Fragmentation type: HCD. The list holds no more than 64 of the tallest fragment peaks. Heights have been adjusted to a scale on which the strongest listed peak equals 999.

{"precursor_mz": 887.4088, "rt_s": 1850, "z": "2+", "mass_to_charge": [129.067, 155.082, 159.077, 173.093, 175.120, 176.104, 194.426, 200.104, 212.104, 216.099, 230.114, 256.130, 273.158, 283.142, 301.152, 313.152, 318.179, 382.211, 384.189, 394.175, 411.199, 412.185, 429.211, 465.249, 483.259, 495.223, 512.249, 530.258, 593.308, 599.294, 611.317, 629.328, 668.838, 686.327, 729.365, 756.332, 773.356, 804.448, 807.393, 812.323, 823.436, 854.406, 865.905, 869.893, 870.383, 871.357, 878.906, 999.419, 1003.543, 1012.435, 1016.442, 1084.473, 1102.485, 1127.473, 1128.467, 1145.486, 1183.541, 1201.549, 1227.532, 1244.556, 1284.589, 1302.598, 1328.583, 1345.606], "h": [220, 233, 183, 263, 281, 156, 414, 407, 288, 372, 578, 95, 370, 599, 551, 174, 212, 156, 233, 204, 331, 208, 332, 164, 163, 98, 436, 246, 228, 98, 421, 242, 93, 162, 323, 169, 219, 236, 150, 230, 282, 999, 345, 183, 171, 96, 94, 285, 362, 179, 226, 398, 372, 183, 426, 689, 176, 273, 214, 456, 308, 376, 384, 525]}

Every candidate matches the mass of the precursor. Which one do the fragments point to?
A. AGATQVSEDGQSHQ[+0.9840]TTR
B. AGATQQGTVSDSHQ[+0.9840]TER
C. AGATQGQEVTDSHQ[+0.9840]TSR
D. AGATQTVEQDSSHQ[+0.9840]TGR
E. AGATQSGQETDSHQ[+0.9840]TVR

It is D, AGATQTVEQDSSHQ[+0.9840]TGR. b and y ions matched in the spectrum: 6 for A, 6 for B, 7 for C, 14 for D and 7 for E.

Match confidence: almost certain, 99%
What each peak is: {"1145.486": "y10", "283.142": "b4-H2O", "230.114": "int(TQ)", "301.152": "b4", "1345.606": "y12", "1244.556": "y11", "512.249": "b6-H2O", "1128.467": "y10-NH3", "611.317": "b7-H2O", "200.104": "b3", "1328.583": "y12-NH3", "273.158": "a4", "429.211": "b5", "411.199": "b5-H2O", "212.104": "int(TQ-H2O)", "999.419": "y9-NH3", "175.120": "y1", "173.093": "int(AT)", "530.258": "b6", "629.328": "b7", "155.082": "int(AT-H2O)", "1016.442": "y9", "129.067": "b2", "773.356": "y7", "1227.532": "y11-NH3", "412.185": "b5-NH3", "1127.473": "y10-H2O", "159.077": "int(TG)", "756.332": "y7-NH3", "686.327": "y6", "599.294": "y5", "871.357": "y8-NH3"}